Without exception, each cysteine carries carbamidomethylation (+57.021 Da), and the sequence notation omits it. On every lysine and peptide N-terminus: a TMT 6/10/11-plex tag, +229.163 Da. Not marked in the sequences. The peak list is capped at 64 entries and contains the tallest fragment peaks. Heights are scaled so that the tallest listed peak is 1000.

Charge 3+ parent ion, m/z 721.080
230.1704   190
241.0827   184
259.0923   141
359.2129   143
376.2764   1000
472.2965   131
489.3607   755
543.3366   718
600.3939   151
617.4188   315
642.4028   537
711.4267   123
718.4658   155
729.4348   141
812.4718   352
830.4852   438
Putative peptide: EIAVSTLEEELTQLK [almost certain, 99%]
PTMs: only the fixed ones
Formula: C90[13C]8H167N19[15N]2O32
Explained intensity: 100%
Backbone bonds with an ion: 10 of 14
Source protein: Ribosome-binding protein 1a (rrbp1a, B8A4D7)
Organism: Danio rerio
Precursor neutral mass: 2160.218 Da
Order taken from the database: L7-L11
Fragment matches: intact tag 230.1704 | int(EE-H2O) 241.0827 | int(EE) 259.0923 | b1 359.2129 | y1 376.2764 | b2 472.2965 | y2 489.3607 | b3 543.3366 | y3-NH3 600.3939 | y3 617.4188 | b4 642.4028 | b5-H2O 711.4267 | y4 718.4658 | b5 729.4348 | b6-H2O 812.4718 | b6 830.4852

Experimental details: The sample was obtained from Danio rerio. Cleaved with trypsin. The instrument was Q Exactive.